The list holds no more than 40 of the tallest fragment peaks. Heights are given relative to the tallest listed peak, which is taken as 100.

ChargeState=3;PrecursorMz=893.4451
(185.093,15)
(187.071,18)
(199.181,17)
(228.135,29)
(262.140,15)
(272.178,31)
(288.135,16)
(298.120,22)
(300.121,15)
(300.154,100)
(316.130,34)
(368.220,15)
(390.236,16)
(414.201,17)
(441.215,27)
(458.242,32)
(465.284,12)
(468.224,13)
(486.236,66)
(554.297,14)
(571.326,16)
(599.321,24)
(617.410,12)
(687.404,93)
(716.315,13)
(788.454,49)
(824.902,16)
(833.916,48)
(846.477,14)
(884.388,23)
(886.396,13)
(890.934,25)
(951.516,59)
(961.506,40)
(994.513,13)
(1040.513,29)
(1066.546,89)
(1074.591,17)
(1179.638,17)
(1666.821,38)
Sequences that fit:
#1 GLEWIGEINPDSSTIN(+0.98)YTPSLKDK (prob. 0.99)
Modifications: deamidation on N16
Molecular formula: C119H184N28O42
Intensity explained: 79%
Measured neutral mass: 2677.313 Da
Residues whose order the peaks leave open: G1-E3, G6-I8, P10-T14, P19-L21, D23-K24
Peak identities:
(185.093,15) <int(PS)>
(187.071,18) <int(GE)>
(199.181,17) <?>
(228.135,29) <int(IN)>
(262.140,15) <y2>
(272.178,31) <?>
(288.135,16) <int(EW-CO)>
(298.120,22) <int(EW-H2O)>
(300.121,15) <int(PDS)>
(300.154,100) <b3>
(316.130,34) <int(EW)>
(368.220,15) <?>
(390.236,16) <y3>
(414.201,17) <int(GEIN)>
(441.215,27) <?>
(458.242,32) <a4>
(465.284,12) <?>
(468.224,13) <b4-H2O>
(486.236,66) <b4>
(554.297,14) <?>
(571.326,16) <a5>
(599.321,24) <b5>
(617.410,12) <?>
(687.404,93) <y6>
(716.315,13) <?>
(788.454,49) <y7>
(824.902,16) <y15-H2O++>
(833.916,48) <y15++>
(846.477,14) <?>
(884.388,23) <?>
(886.396,13) <?>
(890.934,25) <y16++>
(951.516,59) <y8>
(961.506,40) <?>
(994.513,13) <b9-H2O>
(1040.513,29) <y19++>
(1066.546,89) <y9>
(1074.591,17) <?>
(1179.638,17) <y10>
(1666.821,38) <y15>

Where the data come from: Proteolysis was carried out with trypsin. Fragmentation by HCD; spectra measured on Q Exactive HF.